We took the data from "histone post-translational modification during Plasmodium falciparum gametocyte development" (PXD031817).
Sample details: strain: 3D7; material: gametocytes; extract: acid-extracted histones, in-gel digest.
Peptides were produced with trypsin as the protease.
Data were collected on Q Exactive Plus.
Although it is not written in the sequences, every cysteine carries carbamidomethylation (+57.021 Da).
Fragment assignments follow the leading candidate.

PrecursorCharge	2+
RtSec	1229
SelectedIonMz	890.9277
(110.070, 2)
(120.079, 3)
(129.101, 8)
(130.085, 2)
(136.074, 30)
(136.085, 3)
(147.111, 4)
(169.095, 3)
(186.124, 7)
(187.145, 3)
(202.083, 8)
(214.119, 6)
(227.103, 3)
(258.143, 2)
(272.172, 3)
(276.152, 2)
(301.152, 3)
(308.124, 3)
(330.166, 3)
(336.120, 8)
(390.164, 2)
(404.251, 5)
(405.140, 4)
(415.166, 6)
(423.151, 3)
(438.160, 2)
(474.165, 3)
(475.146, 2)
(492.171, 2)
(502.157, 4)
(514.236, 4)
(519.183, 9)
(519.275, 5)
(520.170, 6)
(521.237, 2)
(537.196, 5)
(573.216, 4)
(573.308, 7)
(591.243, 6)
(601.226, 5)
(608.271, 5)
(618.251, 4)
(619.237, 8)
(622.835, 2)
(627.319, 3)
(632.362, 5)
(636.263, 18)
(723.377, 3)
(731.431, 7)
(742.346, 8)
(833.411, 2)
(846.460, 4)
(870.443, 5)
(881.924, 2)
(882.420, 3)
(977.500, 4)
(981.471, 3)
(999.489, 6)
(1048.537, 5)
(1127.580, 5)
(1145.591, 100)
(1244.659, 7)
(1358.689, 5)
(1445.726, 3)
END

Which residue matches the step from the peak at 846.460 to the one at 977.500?
Observed difference: 131.040. Matching residue: methionine (M). Residue mass: 131.040.

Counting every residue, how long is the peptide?
Residue count: 16.

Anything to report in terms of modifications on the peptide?
No modifications to list.

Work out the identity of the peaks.
1145.591 y(10)+ | 136.074 immonium Y | 636.263 b(6)+ | 519.183 b(5)-H2O+ | 619.237 b(6)-NH3+ | 336.120 b(3)+ | 202.083 int. SN | 1244.659 y(11)+ | 186.124 int. NV-CO | 731.431 y(6)+ | 415.166 int. PAMD | 520.170 b(5)-NH3+ | 214.119 int. NV | 537.196 b(5)+ | 608.271 a(6)+ | 1127.580 y(10)-H2O+ | 1358.689 y(12)+ | 404.251 y(3)+ | 519.275 y(4)+ | 632.362 y(5)+ | 1048.537 y(9)+ | 405.140 b(4)-H2O+ | 977.500 y(8)+ | 514.236 int. PAMDV | 147.111 y(1)+ | 846.460 y(7)+ | 618.251 b(6)-H2O+ | 423.151 b(4)+ | 723.377 y(13)++ | 301.152 int. SNV | 882.420 parent-NH3++ | 308.124 a(3)+ | 1445.726 y(13)+ | 627.319 int. PAMDVL | 833.411 y(15)++ | 258.143 y(2)-H2O+ | 130.085 y(1)-NH3+ | 881.924 parent-H2O++ | 622.835 y(11)++ | 276.152 y(2)+

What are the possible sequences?
DGYSNVPAMDVLDKEK
Chance of being right: 0.99

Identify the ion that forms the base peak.
The ion y(10)+ gives the peak at m/z 1145.591; it corresponds to the last 10 residues (PAMDVLDKEK), charge 1+.

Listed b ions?
b3, b4, b5 and b6.